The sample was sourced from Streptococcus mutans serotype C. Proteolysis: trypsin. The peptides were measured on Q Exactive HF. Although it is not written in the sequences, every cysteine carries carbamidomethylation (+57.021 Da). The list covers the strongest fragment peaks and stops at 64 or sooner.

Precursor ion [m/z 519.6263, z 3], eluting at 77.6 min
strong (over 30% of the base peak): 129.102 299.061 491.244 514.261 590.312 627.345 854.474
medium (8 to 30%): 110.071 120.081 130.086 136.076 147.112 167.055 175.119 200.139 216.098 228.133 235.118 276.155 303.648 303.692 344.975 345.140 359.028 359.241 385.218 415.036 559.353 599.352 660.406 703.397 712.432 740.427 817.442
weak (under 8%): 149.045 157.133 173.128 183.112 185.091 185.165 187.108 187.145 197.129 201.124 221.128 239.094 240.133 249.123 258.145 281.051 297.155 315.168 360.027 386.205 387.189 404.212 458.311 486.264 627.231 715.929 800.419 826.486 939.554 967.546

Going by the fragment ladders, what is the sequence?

Neutral mass 1555.857 Da (precursor m/z 519.6263, 3+).

y ions, from the C-terminus, starting at water plus a proton (19.018):
y1 147.112: +128.094 = K
y2 276.155: +129.043 = E
y3 404.212: +128.057 = Q
y4 491.244: +87.032 = S
y5 590.312: +99.068 = V
y6 703.397: +113.085 = L/I
y7 817.442: +114.045 = N
From the last y ion up to MH+: 739.42 = residues left unassigned

Starting from a proton (1.007), the b series reads from the N-terminus:
b(n) 385.218: +384.211 = residues left unassigned
b(n) 514.261: +129.043 = E
b(n) 627.345: +113.084 = L/I
b(n) 740.427: +113.082 = L/I
b(n) 854.474: +114.047 = N
b(n) 967.546: +113.072 = L/I

That gives [384.211]ELLNLVSQEK; these steps do not settle the rest. Leu and Ile weigh the same, so both are written L.

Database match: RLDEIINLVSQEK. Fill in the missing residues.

RLD accounts for the 384.211 gap (calc. 384.212).
Peptide mass: 1555.857 Da (calculated).

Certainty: 99%
Annotation: 129.10 is y1-H2O, 130.09 is y1-NH3, 147.11 is y1, 187.11 is internal VS, 200.14 is internal IN-CO, 216.10 is internal SQ, 228.13 is internal IN, 249.12 is b4-NH3++, 258.15 is y2-H2O, 276.16 is y2, 297.16 is internal VSQ-H2O, 315.17 is internal VSQ, 345.14 is internal SQE, 385.22 is b3, 386.21 is y3-H2O, 387.19 is y3-NH3, 404.21 is y3, 486.26 is a4, 491.24 is y4, 514.26 is b4, 590.31 is y5, 599.35 is a5, 627.35 is b5, 703.40 is y6, 712.43 is a6, 740.43 is b6, 800.42 is y7-NH3, 817.44 is y7, 854.47 is b7, 939.55 is a8, 967.55 is b8